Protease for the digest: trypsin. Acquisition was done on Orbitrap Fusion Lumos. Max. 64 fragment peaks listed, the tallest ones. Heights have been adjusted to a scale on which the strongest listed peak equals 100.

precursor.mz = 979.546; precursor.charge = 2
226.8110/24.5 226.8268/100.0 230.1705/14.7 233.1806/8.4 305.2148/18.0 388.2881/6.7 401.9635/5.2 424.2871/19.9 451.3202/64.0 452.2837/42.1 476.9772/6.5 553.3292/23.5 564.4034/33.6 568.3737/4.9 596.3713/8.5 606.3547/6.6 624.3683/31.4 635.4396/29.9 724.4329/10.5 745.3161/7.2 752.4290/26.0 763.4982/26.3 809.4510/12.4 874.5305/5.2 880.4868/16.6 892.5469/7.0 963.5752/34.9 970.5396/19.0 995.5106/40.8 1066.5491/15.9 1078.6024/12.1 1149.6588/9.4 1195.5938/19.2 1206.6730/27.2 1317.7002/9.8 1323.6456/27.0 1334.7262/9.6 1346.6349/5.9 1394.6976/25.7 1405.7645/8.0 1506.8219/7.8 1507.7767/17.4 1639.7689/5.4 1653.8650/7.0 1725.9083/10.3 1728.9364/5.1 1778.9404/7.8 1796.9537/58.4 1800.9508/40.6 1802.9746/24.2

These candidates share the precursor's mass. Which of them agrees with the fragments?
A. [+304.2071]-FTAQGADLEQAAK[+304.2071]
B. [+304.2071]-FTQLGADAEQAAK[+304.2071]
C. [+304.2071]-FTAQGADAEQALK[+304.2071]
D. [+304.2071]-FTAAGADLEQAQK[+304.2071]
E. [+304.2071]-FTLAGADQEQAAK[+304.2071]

It is C, [+304.2071]-FTAQGADAEQALK[+304.2071].

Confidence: high
Annotated peaks:
y1 451.3202
b1 452.2837
b7 995.5106
y6 963.5752
y2 564.4034
b3 624.3683
y3 635.4396
y9 1206.6730
b10 1323.6456
y4 763.4982
b4 752.4290
b11 1394.6976
b2 553.3292
a1 424.2871
b9 1195.5938
p-H2O(2+) 970.5396
intact tag 305.2148
b12 1507.7767
b6 880.4868
b8 1066.5491
b5 809.4510
y7 1078.6024
a4 724.4329
y10-NH3 1317.7002
y10 1334.7262
y8 1149.6588
a3 596.3713
y11 1405.7645
y12 1506.8219
y5 892.5469
b3-H2O 606.3547
y5-H2O 874.5305